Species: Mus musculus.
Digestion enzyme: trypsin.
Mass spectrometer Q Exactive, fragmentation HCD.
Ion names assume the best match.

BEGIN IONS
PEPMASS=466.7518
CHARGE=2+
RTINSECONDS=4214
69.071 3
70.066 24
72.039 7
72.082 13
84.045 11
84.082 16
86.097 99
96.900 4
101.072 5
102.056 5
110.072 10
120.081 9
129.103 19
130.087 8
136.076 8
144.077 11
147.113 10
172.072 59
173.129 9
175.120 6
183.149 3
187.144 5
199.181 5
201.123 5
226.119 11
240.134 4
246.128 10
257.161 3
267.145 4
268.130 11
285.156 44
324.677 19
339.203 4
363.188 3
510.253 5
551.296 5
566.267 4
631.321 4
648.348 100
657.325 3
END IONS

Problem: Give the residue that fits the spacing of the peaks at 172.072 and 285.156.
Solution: The gap amounts to 113.084; the matching residue is leucine or isoleucine (L/I) at residue mass 113.084.

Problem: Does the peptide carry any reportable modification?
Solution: The answer is no.

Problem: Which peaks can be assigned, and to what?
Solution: 175.120 [y1 +R], 551.296 [y4 +FQT], 648.348 [y5 +P], 324.677 [y5++], 172.072 [b2 +NG], 285.156 [b3 +I], 631.321 [y5-NH3], 267.145 [b3-H2O], 268.130 [b3-NH3], 144.077 [a2], 257.161 [a3], 70.066 [imm. P], 84.045 [imm. Q-NH3], 86.097 [imm. L/I], 101.072 [imm. Q], 120.081 [imm. F]

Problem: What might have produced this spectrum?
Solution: NGIPFQTR
ID confidence: 99%

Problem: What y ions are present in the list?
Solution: y1, y4 and y5.

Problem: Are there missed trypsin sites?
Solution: None.